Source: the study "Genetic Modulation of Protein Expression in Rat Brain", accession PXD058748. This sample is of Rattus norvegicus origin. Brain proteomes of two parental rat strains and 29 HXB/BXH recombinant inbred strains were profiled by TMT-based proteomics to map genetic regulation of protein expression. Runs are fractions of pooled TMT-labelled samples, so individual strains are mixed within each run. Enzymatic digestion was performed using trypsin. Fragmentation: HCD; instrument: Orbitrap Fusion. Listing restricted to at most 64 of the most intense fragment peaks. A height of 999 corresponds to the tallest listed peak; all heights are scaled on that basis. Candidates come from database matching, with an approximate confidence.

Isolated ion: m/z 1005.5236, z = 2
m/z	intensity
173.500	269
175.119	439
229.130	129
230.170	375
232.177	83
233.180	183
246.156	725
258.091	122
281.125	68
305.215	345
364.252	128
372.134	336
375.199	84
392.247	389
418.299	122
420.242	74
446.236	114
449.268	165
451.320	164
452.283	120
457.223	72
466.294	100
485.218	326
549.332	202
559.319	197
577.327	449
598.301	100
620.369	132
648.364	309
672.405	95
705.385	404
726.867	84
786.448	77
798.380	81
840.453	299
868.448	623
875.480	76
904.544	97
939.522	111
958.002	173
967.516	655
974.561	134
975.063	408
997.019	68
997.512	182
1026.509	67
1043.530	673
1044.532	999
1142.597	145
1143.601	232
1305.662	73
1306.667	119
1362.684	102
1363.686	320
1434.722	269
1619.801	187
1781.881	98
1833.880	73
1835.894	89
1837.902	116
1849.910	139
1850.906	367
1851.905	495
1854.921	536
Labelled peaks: y1 (175.119) | y2-NH3 (229.130) | y2 (246.156) | internal PC[Carbamidomethyl] (258.091) | whole tag (305.215) | a1 (364.252) | internal PC[Carbamidomethyl]N (372.134) | y3 (375.199) | b1 (392.247) | y4 (446.236) | b2 (449.268) | internal PC[Carbamidomethyl]NI (485.218) | a3 (549.332) | y5 (559.319) | b3 (577.327) | internal PC[Carbamidomethyl]NIL (598.301) | a4 (620.369) | b4 (648.364) | y6 (672.405) | b5 (705.385) | y7 (786.448) | a6 (840.453) | b6 (868.448) | a7 (939.522) | b7 (967.516) | precursor-NH3++ (997.019) | y9-NH3 (1026.509) | y9 (1043.530) | y10 (1142.597) | y11 (1305.662) | y12 (1362.684)
Putative peptide: [TMTpro]-SGQAGYVPC[Carbamidomethyl]NILAEAR
Reliability: high, 99%
Mods: a TMTpro tag on the N-terminus and carbamidomethylation on C9 | Chemical formula: C80[13C]7H141N23[15N]2O27S | Calculated mass: 2009.0325 Da | Intensity explained: 54% | Backbone bonds with an ion: 14 of 15 | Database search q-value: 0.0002 | Precursor neutral mass: 2009.033 Da | Order not fixed by the main ion series: P8-C9